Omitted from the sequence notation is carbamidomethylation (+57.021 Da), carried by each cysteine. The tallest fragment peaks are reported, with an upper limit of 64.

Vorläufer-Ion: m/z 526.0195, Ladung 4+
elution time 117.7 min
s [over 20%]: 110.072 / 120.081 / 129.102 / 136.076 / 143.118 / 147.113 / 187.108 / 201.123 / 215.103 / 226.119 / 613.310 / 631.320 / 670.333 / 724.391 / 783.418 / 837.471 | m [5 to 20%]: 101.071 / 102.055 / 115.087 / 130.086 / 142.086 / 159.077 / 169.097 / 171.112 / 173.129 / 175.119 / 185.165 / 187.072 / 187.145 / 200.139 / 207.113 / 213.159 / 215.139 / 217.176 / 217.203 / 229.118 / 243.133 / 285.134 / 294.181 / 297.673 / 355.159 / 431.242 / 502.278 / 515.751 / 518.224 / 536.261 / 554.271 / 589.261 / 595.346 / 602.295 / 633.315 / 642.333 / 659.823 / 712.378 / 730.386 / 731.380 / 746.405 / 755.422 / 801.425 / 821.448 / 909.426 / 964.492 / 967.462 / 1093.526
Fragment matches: 147.113 = y1, 294.181 = y2, 431.242 = y3, 502.278 = y4, 631.320 = y5, 730.386 = y6, 801.425 = y7, 964.492 = y8, 1093.526 = y9, 659.823 = y11++, 171.112 = b2, 670.333 = b6, 783.418 = b7, 129.102 = y1-H2O, 130.086 = y1-NH3, 613.310 = y5-H2O, 712.378 = y6-H2O, 602.295 = y10-H2O++, 143.118 = a2, 755.422 = a7, 187.108 = int VD-CO, 201.123 = int VE-CO, 215.103 = int VD, 226.119 = int PQ, 229.118 = int VE, 285.134 = int HF, 355.159 = int PQE, 518.224 = int PQEY, 589.261 = int PQEYA, 101.071 = Q immonium, 102.055 = E immonium, 110.072 = H immonium, 120.081 = F immonium, 136.076 = Y immonium
Assignment: AVDRPMLPQEYAVEAHFK [0.99]
Modifications: none
Calculated monoisotopic mass: 2100.0462 Da
Error: +1.3 ppm
Matched intensity: 68%
Bonds covered: 12 of 17
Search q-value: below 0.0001
Precursor neutral mass: 2100.049 Da
Order taken from the database: A1-V2, D3-M6, P8-Q9

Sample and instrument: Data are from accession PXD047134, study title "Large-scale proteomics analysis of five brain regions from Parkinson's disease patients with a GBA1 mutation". The sample was sourced from Homo sapiens. Sample details: material: brain tissue; clinical group: control. Digest: trypsin. Fragment spectra were generated by HCD and measured on Q Exactive HF.